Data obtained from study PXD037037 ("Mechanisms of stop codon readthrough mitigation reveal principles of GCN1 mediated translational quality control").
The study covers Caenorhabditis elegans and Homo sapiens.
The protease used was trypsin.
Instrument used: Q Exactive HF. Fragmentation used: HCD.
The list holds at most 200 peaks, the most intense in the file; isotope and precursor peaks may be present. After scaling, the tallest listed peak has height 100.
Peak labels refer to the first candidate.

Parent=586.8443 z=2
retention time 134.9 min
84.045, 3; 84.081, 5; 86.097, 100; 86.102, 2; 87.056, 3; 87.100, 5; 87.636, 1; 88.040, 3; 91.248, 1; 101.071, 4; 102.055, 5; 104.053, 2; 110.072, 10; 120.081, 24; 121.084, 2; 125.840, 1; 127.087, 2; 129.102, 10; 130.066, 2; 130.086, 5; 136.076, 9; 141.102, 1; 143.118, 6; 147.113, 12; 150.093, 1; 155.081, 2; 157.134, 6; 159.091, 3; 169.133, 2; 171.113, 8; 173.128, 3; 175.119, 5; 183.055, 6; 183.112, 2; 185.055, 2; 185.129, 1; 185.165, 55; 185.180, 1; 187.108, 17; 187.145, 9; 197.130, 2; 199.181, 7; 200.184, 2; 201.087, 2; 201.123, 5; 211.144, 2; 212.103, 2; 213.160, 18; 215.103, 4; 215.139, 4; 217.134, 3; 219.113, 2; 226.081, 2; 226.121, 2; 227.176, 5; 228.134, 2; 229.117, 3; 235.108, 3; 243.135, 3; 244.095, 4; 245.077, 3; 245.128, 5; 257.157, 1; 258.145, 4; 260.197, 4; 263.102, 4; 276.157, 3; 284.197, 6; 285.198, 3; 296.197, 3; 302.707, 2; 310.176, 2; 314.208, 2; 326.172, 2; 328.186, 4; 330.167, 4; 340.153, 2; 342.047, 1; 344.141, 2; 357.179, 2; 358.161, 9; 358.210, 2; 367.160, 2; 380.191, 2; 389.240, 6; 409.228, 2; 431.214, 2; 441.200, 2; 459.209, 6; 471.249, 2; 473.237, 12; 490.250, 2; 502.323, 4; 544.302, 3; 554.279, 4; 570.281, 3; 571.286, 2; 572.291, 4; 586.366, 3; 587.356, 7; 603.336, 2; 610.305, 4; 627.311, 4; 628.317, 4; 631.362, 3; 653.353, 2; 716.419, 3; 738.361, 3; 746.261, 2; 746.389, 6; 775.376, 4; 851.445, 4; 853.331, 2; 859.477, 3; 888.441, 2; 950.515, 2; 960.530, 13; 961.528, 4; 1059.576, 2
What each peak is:
- y_1 +K, 147.113
- y_2 +E, 276.157
- y_3 +I, 389.240
- y_4 +L, 502.323
- y_5 +E, 631.362
- y_6 +D, 746.389
- y_7 +L, 859.477
- y_8 +T, 960.530
- y_9 +V, 1059.576
- b_2 +IV, 213.160
- b_3 +T, 314.208
- y_1-H2O, 129.102
- y_1-NH3, 130.086
- y_2-H2O, 258.145
- b_3-H2O, 296.197
- b_6-H2O, 653.353
- a_2, 185.165
- internal VT-CO, 173.128
- internal VT-H2O, 183.112
- internal TL-CO, 187.145
- internal TL-H2O, 197.130
- internal LI-CO, 199.181
- internal VT, 201.123
- internal TL, 215.139
- internal LI, 227.176
- internal LD, 229.117
- internal EL, 243.135
- internal DE, 245.077
- internal TLD, 330.167
- internal LDE-H2O, 340.153
- internal LDE, 358.161
- internal TLDE, 459.209
- imm E-H2O, 84.045
- imm K-NH3, 84.081
- imm L/I, 86.097
- imm D, 88.040
- imm E, 102.055
- imm L/I isotope, 87.100
- internal LI-CO isotope, 200.184
- y_8 isotope, 961.528
Proposed sequence: IVTLDELIEK
Assignment confidence: confident, 99%
Chemical formula: C53H93N11O18
Precursor error: +3.4 ppm
Share of listed intensity explained: 55%
Species: Caenorhabditis elegans
Measured neutral mass: 1171.674 Da
Residues the ladder does not order: none